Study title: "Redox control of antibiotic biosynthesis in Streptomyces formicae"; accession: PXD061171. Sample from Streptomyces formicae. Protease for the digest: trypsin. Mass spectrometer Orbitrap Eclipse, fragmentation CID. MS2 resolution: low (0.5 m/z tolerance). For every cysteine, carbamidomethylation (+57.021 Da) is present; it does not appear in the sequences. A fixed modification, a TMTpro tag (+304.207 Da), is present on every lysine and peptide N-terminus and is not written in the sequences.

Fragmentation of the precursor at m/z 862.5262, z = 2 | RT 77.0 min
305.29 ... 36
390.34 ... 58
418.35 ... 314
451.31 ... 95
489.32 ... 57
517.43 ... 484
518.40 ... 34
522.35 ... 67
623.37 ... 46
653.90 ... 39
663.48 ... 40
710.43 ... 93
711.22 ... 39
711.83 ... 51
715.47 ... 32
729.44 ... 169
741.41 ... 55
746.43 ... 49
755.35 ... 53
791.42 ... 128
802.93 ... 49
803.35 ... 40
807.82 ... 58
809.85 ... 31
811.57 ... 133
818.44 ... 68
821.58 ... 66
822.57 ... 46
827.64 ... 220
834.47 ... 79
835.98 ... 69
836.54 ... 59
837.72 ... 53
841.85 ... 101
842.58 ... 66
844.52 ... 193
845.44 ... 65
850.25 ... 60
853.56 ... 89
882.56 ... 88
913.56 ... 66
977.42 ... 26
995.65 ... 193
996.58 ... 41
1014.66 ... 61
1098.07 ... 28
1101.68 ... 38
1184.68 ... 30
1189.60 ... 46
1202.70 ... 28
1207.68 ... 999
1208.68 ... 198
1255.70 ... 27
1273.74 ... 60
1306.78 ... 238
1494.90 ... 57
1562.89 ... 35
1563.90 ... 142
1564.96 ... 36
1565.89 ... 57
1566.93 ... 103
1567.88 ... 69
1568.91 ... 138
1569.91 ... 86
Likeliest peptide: LVPDLATSTAK
Estimated confidence: firm
Modified residues: only the fixed ones; Formula: C65[13C]14H136N14[15N]4O23; Calculated monoisotopic mass: 1723.0377 Da; Intensity explained: 58%; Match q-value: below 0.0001; Species: Streptomyces formicae
Annotated peaks: y9 = 1207.68; b2 = 517.43; b1 = 418.35; y10 = 1306.78; y9 M+1 = 1208.68; y7 = 995.65; b4 = 729.44; y5 = 811.57; y1 = 451.31; y4 = 710.43; precursor-H2O^2+ = 853.56; y6 = 882.56; y2 = 522.35; b5 = 842.58; b6 = 913.56; b7 = 1014.66; b10 = 1273.74; a1 = 390.34; y3 = 623.37; y10^2+ = 653.90; b8 = 1101.68; b2 M+1 = 518.40; b9-H2O = 1184.68; b9 = 1202.70; b10-H2O = 1255.70